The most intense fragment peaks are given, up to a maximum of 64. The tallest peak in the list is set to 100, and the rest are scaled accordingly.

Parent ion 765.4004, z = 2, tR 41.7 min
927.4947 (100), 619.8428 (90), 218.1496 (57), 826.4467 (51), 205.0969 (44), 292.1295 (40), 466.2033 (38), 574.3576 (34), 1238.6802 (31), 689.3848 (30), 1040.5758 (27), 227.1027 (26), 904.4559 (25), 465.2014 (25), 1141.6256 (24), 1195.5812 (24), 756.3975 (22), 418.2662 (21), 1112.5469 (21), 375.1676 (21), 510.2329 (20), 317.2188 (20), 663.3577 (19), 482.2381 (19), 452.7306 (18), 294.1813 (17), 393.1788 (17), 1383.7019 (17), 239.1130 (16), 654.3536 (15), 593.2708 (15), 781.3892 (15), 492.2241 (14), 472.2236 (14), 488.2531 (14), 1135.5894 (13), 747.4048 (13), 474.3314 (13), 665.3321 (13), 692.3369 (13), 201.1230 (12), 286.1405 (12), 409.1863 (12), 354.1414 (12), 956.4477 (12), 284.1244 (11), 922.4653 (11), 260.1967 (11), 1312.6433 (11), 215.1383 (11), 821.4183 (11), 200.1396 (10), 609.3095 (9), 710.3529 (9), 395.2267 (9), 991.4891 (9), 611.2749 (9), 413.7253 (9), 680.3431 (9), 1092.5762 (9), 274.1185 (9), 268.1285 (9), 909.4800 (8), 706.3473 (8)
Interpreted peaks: 218.1496 (y2 +AK) | 317.2188 (y3 +V) | 418.2662 (y4 +T) | 574.3576 (y6 +GV) | 689.3848 (y7 +D) | 826.4467 (y8 +H) | 413.7253 (y8²⁺) | 927.4947 (y9 +T) | 1040.5758 (y10 +I) | 1141.6256 (y11 +T) | 1238.6802 (y12 +P) | 619.8428 (y12²⁺) | 663.3577 (y13²⁺ +S) | 205.0969 (b2 +FG) | 292.1295 (b3 +S) | 956.4477 (b9) | 1112.5469 (b11 +GV) | 1312.6433 (b13 +TV) | 1383.7019 (b14 +A) | 200.1396 (y2-H2O) | 201.1230 (y2-NH3) | 909.4800 (y9-H2O) | 654.3536 (y13-H2O²⁺) | 274.1185 (b3-H2O) | 472.2236 (b5-H2O) | 1195.5812 (b12-H2O) | 756.3975 (precursor-H2O²⁺) | 215.1383 (TI internal) | 239.1130 (TH internal) | 268.1285 (SPT-H2O internal) | 286.1405 (SPT internal) | 354.1414 (THD internal) | 409.1863 (HDGV internal)
Likeliest peptide: FGSPTITHDGVTVAK (very high)
Mods: none; Intensity explained: 65%; Bond coverage: 12 of 14; Residues the ladder does not order: F1-G2, G10-V11

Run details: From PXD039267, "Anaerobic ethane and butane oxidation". Experimental condition: organism: enrichment culture dominated by Candidatus Alkanivorans nitratireducens; material: enrichment culture cells; treatment: butane and nitrate; time: Phase 2 (nitrite reduction after nitrate depletion); setting: anaerobic bioreactor. Proteolysis was carried out with trypsin. Spectra were acquired by HCD fragmentation; the instrument was Q Exactive.